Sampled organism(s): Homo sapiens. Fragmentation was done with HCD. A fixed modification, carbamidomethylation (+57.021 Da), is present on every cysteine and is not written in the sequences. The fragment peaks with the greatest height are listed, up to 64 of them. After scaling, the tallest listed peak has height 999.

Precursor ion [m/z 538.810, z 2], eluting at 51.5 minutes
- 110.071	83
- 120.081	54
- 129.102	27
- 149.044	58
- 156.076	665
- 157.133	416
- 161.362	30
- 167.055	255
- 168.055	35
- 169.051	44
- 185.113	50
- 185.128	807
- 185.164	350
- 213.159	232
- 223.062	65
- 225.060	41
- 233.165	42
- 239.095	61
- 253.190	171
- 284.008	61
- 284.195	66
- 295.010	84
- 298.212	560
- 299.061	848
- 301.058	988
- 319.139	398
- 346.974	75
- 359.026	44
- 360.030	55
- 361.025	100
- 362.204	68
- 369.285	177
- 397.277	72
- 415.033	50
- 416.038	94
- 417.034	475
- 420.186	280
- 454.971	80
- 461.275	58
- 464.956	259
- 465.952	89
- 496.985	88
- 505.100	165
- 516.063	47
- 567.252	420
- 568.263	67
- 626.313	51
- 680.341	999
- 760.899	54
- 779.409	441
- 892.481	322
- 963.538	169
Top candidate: LALVLFTYH (confidence 99%)
Mods: none | Elemental formula: C54H81N11O12 | Theoretical neutral mass: 1075.6066 Da | Share of listed intensity explained: 59% | Source protein: Polyprenol dehydrogenase (DHRSX, Q8N5I4) | Residues: 213-221 | Measured neutral mass: 1075.605 Da | Order not fixed by the main ion series: none
Labelled peaks:
- 110.071	83 [imm. H]
- 120.081	54 [imm. F]
- 129.102	27 [unknown]
- 149.044	58 [unknown]
- 156.076	665 [y1]
- 157.133	416 [a2]
- 161.362	30 [unknown]
- 167.055	255 [unknown]
- 168.055	35 [unknown]
- 169.051	44 [unknown]
- 185.113	50 [unknown]
- 185.128	807 [b2]
- 185.164	350 [int. LV-CO]
- 213.159	232 [int. LV]
- 223.062	65 [unknown]
- 225.060	41 [unknown]
- 233.165	42 [unknown]
- 239.095	61 [unknown]
- 253.190	171 [unknown]
- 284.008	61 [unknown]
- 284.195	66 [int. ALV]
- 295.010	84 [unknown]
- 298.212	560 [b3]
- 299.061	848 [unknown]
- 301.058	988 [unknown]
- 319.139	398 [y2]
- 346.974	75 [unknown]
- 359.026	44 [unknown]
- 360.030	55 [unknown]
- 361.025	100 [unknown]
- 362.204	68 [int. LFT]
- 369.285	177 [a4]
- 397.277	72 [b4]
- 415.033	50 [unknown]
- 416.038	94 [unknown]
- 417.034	475 [unknown]
- 420.186	280 [y3]
- 454.971	80 [unknown]
- 461.275	58 [int. VLFT]
- 464.956	259 [unknown]
- 465.952	89 [unknown]
- 496.985	88 [unknown]
- 505.100	165 [unknown]
- 516.063	47 [unknown]
- 567.252	420 [y4]
- 568.263	67 [unknown]
- 626.313	51 [unknown]
- 680.341	999 [y5]
- 760.899	54 [unknown]
- 779.409	441 [y6]
- 892.481	322 [y7]
- 963.538	169 [y8]